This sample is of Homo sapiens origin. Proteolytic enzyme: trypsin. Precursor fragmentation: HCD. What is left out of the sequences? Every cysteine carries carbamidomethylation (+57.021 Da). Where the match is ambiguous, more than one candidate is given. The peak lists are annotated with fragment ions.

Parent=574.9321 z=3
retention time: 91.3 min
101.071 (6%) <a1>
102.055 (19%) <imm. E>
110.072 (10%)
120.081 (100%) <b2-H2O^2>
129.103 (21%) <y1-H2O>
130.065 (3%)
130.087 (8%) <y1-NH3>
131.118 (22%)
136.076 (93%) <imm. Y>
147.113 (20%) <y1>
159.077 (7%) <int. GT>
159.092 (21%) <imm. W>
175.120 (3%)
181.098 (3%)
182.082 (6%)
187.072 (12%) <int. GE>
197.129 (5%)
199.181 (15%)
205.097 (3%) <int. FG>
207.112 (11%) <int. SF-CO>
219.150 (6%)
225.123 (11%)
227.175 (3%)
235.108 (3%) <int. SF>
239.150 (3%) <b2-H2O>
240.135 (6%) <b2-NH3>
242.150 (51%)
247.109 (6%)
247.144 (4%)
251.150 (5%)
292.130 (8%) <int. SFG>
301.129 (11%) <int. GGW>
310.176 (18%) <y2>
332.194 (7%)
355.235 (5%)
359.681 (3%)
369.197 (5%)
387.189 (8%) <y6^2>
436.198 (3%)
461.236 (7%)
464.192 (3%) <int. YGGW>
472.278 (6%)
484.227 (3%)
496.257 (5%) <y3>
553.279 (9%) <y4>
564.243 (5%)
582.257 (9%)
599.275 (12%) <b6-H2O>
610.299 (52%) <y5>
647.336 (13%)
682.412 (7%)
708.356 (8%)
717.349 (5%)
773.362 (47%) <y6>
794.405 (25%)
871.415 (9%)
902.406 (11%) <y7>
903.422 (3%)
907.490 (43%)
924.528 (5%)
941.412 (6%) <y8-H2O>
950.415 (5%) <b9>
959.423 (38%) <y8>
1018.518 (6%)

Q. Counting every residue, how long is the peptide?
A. 15 residues long.

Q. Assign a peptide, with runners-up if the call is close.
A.
* QKDGTSFGEYGGWYK (confidence 99%)

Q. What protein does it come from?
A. Kinesin light chain 1 (KLC1, Q07866), residues 440 to 454.

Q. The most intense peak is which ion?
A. m/z 120.081 is assigned as b2-H2O^2, that is, the first 2 residues (QK), charge 2+ after loss of water.